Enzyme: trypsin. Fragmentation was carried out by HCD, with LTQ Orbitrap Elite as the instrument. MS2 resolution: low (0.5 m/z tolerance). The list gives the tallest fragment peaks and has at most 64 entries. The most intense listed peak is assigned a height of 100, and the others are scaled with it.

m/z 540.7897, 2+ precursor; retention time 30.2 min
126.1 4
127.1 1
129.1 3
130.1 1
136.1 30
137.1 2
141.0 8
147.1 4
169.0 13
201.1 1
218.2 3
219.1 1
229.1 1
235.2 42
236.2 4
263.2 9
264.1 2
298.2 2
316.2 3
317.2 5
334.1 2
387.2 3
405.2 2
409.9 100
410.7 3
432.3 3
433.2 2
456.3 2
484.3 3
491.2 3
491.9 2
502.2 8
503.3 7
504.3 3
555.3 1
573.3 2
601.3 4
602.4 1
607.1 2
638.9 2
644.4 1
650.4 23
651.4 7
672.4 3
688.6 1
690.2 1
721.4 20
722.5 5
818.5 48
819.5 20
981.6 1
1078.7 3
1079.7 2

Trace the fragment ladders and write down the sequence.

The precursor ion at m/z 540.7897 carries charge 2+, so its neutral mass is 1079.565 Da.

The y ladder begins at 19.018 (water plus a proton) and is read from the C-terminus:
y1 147.1: +128.1 = K/Q
y2 218.2: +71.1 = A
y3 317.2: +99.0 = V
y4 432.3: +115.1 = D
y6 650.4: +218.1 = a gap (could be A + F, or A + M(+15.99), or C + D, or M + S, in either order)
y7 721.4: +71.0 = A
y8 818.5: +97.1 = P
Delta (MH+ - last y): 262.1 = a gap (could be D + F, or D + M(+15.99), or M + M, or V + Y, in either order)

Result: {262.1}PA{218.1}DVA(K/Q), incomplete where a mass is shown.

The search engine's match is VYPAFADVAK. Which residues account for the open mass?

VY weighs 262.132, for the gap of 262.1.
FA weighs 218.106, for the gap of 218.1.
Its calculated mass is 1079.565 Da, and the precursor gives 1079.565.

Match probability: 0.99
Peak labels: y1-H2O+ = 129.1 | imm(Y) = 136.1 | y1+ = 147.1 | y2+ = 218.2 | a2+ = 235.2 | b2+ = 263.2 | y3+ = 317.2 | y8++ = 409.9 | y4+ = 432.3 | y9++ = 491.2 | y6+ = 650.4 | y6+ M+1 = 651.4 | y7+ = 721.4 | y7+ M+1 = 722.5 | y8+ = 818.5 | y8+ M+1 = 819.5